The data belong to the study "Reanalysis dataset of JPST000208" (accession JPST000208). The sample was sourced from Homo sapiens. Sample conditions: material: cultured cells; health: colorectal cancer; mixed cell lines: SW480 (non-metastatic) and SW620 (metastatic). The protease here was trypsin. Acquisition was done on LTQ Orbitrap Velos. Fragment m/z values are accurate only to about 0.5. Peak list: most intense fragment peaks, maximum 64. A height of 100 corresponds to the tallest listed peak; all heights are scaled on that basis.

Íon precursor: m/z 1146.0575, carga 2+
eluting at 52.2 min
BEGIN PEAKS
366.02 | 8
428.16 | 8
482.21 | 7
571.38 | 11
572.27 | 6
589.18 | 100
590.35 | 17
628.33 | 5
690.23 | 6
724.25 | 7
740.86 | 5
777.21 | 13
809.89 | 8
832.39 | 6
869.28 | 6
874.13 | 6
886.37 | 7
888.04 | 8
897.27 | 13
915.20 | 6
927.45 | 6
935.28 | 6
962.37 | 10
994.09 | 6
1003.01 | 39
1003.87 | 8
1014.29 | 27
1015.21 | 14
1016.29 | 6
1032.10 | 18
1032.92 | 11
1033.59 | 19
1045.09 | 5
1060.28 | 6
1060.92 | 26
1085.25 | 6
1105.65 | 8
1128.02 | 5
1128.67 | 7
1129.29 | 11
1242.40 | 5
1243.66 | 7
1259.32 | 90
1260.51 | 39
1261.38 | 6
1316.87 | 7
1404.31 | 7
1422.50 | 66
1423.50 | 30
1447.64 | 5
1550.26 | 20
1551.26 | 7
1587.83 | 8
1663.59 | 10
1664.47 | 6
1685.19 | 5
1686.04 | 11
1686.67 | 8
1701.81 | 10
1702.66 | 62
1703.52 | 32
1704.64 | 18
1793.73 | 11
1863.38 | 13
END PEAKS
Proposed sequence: NGDVIELKYPLNC[Carbamidomethyl]ADPTSER
Assignment confidence: confident, 99%
Modified residues: carbamidomethylation on C13
Mass error: +4.6 ppm
Intensity explained: 69%
Protein match: Tyrosine-protein phosphatase non-receptor type 11 (PTPN11, Q06124)
Residues: 92-111
Observed mass: 2290.100 Da
Peaks accounted for: 589.18 y5 | 935.28 y8 +C[Carbamidomethyl]AD | 1259.32 y11 +PLN | 1422.50 y12 +Y | 1550.26 y13 +K | 1663.59 y14 +L | 832.39 y14^2+ | 897.27 y15^2+ +E | 1003.01 y17^2+ +VI | 1060.92 y18^2+ +D | 628.33 b6 | 869.28 b8 +LK | 1129.29 b10 +YP | 1587.83 b14 | 1702.66 b15 +D | 1404.31 y12-18 | 888.04 y15-18^2+ | 482.21 b5-17 | 724.25 b7-17 | 1014.29 b9-18 | 1032.10 y9-17 or b9 | 590.35 y5 13C | 1260.51 y11 13C | 1423.50 y12 13C | 1551.26 y13 13C | 1664.47 y14 13C | 1703.52 b15 13C